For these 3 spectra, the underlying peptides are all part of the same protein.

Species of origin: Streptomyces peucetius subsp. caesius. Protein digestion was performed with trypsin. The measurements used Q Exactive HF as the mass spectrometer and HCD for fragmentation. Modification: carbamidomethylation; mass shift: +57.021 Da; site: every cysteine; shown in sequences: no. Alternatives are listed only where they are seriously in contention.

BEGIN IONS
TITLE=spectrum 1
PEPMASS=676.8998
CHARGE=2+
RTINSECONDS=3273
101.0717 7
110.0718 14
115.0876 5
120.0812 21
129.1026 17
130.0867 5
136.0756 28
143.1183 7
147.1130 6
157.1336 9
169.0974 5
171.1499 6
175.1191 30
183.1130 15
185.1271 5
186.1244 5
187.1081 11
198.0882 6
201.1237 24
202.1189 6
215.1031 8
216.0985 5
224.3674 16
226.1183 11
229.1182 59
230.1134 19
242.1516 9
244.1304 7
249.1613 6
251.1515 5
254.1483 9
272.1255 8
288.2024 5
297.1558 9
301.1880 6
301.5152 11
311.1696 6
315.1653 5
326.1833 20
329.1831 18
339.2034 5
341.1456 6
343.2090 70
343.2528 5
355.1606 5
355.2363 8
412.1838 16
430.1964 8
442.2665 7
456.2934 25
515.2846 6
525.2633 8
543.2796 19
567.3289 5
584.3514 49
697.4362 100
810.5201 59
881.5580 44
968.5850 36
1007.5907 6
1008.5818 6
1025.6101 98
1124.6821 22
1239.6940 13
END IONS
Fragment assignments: 697.4362 [y6] | 1025.6101 [y10] | 343.2090 [y3] | 229.1182 [b2] | 810.5201 [y7] | 584.3514 [y5] | 881.5580 [y8] | 968.5850 [y9] | 175.1191 [y1] | 456.2934 [y4] | 201.1237 [a2] | 1124.6821 [y11] | 326.1833 [y3-NH3] | 543.2796 [b6] | 329.1831 [int GSAI] | 226.1183 [int VGS-H2O] | 187.1081 [int DV-CO] | 157.1336 [int AI-CO] | 242.1516 [int LQ] | 355.2363 [int ILQ] | 272.1255 [int DVG] | 215.1031 [int DV] | 525.2633 [b6-H2O] | 101.0717 [immonium Q] | 244.1304 [int VGS] | 515.2846 [a6] | 198.0882 [int GSA-H2O] | 1008.5818 [y10-NH3] | 567.3289 [y5-NH3] | 185.1271 [int AI] | 169.0974 [int PA] | 339.2034 [int QIP] | 216.0985 [int GSA] | 315.1653 [int VGSA]
Candidate peptides:
#1 IDVGSAILQIPAR (prob. 0.99)

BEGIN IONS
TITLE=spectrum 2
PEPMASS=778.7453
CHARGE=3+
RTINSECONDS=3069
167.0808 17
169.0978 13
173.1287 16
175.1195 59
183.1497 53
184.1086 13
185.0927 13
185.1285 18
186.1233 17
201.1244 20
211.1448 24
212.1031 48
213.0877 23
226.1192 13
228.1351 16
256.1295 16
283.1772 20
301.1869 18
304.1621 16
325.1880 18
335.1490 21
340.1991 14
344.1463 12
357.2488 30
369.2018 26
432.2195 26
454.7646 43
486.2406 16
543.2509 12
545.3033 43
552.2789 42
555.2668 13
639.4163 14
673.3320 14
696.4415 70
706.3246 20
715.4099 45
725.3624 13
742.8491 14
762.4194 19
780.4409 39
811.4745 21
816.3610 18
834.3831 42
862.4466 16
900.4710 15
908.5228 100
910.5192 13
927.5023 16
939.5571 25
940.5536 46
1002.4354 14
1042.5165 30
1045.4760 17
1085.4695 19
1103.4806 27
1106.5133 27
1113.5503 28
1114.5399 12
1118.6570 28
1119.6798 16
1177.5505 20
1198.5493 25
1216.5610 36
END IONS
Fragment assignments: 908.5228 [y9] | 696.4415 [y7] | 212.1031 [int GPG] | 454.7646 [y9^2] | 552.2789 [int PDGPGK] | 1216.5610 [b10] | 357.2488 [y3] | 1118.6570 [y11] | 1103.4806 [b9] | 1198.5493 [b10-H2O] | 811.4745 [y8] | 283.1772 [int PGK] | 201.1244 [b2] | 1085.4695 [b9-H2O] | 816.3610 [b7] | 173.1287 [a2] | 1002.4354 [b8] | 340.1991 [int GPGK] | 639.4163 [y6]
Candidate peptides:
#1 LSYEGEHWTLPLPDGPGKPIK (prob. 0.99)
Probable second peptide in the scan: MPSAVGYQPNLADEM[Oxidation]GLLQER (3+, m/z 779.04): 175.1195 [y1] | 304.1621 [y2] | 432.2195 [y3] | 486.2406 [b5] | 545.3033 [y4] | 706.3246 [b7] | 715.4099 [y6] | 834.3831 [b8] | 862.4466 [y7] | 1045.4760 [b10] | 1106.5133 [y9] | 1177.5505 [y10]

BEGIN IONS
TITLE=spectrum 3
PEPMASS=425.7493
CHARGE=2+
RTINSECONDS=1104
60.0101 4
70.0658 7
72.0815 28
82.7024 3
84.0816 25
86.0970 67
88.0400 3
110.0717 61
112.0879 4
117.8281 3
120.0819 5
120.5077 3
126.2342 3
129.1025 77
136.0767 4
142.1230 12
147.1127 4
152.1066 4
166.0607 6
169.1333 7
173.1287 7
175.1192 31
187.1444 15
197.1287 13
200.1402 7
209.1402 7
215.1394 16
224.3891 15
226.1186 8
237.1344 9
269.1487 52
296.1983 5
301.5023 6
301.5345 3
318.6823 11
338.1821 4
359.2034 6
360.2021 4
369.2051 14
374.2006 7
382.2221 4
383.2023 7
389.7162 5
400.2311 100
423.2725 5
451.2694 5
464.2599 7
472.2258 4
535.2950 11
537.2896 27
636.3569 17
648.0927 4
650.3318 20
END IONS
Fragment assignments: 400.2311 [y3] | 86.0970 [immonium L/I] | 110.0717 [immonium H] | 269.1487 [y4^2] | 175.1192 [y1] | 72.0815 [immonium V] | 537.2896 [y4] | 636.3569 [y5] | 215.1394 [b2] | 187.1444 [a2] | 369.2051 [y6^2] | 197.1287 [b2-H2O] | 318.6823 [y5^2] | 237.1344 [int VH] | 226.1186 [int PQ] | 70.0658 [immonium P] | 209.1402 [int VH-CO] | 383.2023 [y3-NH3] | 296.1983 [b3-H2O] | 451.2694 [b4] | 423.2725 [a4] | 112.0879 [immonium R-NH3] | 338.1821 [int TVH] | 382.2221 [y3-H2O] | 360.2021 [y6-H2O^2]
Candidate peptides:
#1 LTVHPQR (prob. 0.99)

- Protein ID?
  LLM class F420-dependent oxidoreductase (OGH68_07025, A0ABY6I5U7).

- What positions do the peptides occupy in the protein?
  IDVGSAILQIPAR (57-69), LSYEGEHWTLPLPDGPGKPIK (132-152), LTVHPQR (153-159).

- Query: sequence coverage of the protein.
  Of 349 residues, they cover 41 (12%).